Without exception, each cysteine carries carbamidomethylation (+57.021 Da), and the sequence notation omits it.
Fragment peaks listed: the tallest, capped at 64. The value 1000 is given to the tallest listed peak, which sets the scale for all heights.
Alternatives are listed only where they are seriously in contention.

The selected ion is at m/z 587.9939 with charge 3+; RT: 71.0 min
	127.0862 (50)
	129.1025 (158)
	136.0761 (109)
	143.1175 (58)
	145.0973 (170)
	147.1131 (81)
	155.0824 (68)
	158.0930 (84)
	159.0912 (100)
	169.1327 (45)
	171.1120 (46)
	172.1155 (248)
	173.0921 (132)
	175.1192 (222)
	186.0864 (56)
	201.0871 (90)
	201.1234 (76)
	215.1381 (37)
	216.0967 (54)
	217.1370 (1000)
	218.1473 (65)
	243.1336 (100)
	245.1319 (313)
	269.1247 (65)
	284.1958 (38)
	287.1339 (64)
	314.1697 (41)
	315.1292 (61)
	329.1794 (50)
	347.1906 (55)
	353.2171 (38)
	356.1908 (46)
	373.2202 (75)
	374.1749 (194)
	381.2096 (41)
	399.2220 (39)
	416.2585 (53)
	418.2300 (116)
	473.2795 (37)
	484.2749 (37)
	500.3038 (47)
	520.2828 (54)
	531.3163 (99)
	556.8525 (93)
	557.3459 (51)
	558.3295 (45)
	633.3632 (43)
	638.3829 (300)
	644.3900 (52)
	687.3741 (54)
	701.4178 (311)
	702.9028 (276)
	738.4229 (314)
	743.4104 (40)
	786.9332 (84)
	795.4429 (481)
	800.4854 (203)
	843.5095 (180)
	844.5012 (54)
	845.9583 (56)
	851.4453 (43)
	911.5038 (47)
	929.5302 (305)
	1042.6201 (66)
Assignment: ATNAEYLRPILFPTR
Confidence: 99%
Modifications: none
Explained intensity: 39%
Backbone bonds with an ion: 12 of 14
From protein: Thioesterase family protein (MXAN_7069, Q1CWP1)
Position in protein: 72-86
Taxon: Myxococcus xanthus
Observed mass: 1760.960 Da
Residues whose order the peaks leave open: P9-I10, P13-T14
Annotated peaks:
	127.0862 (50) "unassigned"
	129.1025 (158) "unassigned"
	136.0761 (109) "Imm-Y"
	143.1175 (58) "unassigned"
	145.0973 (170) "a2"
	147.1131 (81) "unassigned"
	155.0824 (68) "b2-H2O"
	158.0930 (84) "y1-NH3"
	159.0912 (100) "unassigned"
	169.1327 (45) "unassigned"
	171.1120 (46) "unassigned"
	172.1155 (248) "unassigned"
	173.0921 (132) "b2"
	175.1192 (222) "y1"
	186.0864 (56) "unassigned"
	201.0871 (90) "unassigned"
	201.1234 (76) "unassigned"
	215.1381 (37) "unassigned"
	216.0967 (54) "unassigned"
	217.1370 (1000) "unassigned"
	218.1473 (65) "unassigned"
	243.1336 (100) "unassigned"
	245.1319 (313) "unassigned"
	269.1247 (65) "b3-H2O"
	284.1958 (38) "unassigned"
	287.1339 (64) "b3"
	314.1697 (41) "unassigned"
	315.1292 (61) "internal-NAE"
	329.1794 (50) "unassigned"
	347.1906 (55) "unassigned"
	353.2171 (38) "unassigned"
	356.1908 (46) "y3-NH3"
	373.2202 (75) "y3"
	374.1749 (194) "unassigned"
	381.2096 (41) "unassigned"
	399.2220 (39) "unassigned"
	416.2585 (53) "unassigned"
	418.2300 (116) "unassigned"
	473.2795 (37) "unassigned"
	484.2749 (37) "unassigned"
	500.3038 (47) "y8++"
	520.2828 (54) "y4"
	531.3163 (99) "unassigned"
	556.8525 (93) "y9++"
	557.3459 (51) "unassigned"
	558.3295 (45) "unassigned"
	633.3632 (43) "y5"
	638.3829 (300) "y10++"
	644.3900 (52) "unassigned"
	687.3741 (54) "unassigned"
	701.4178 (311) "unassigned"
	702.9028 (276) "y11++"
	738.4229 (314) "y12++"
	743.4104 (40) "unassigned"
	786.9332 (84) "y13-NH3++"
	795.4429 (481) "y13++"
	800.4854 (203) "unassigned"
	843.5095 (180) "y7"
	844.5012 (54) "unassigned"
	845.9583 (56) "y14++"
	851.4453 (43) "unassigned"
	911.5038 (47) "unassigned"
	929.5302 (305) "unassigned"
	1042.6201 (66) "unassigned"
Apparently also in the isolation window: MLEVGLLAEAK [z=2] - 147.1131 = y1, 245.1319 = b2, 347.1906 = y3, 374.1749 = b3, 418.2300 = y4, 531.3163 = y5, 701.4178 = y7, 800.4854 = y8, 929.5302 = y9, 1042.6201 = y10

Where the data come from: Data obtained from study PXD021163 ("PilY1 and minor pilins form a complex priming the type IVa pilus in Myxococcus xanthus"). Sampled organism(s): Myxococcus xanthus DK 1622. Experimental condition: strain: DK1622 derivative. The protease used was trypsin. Recorded on Q Exactive.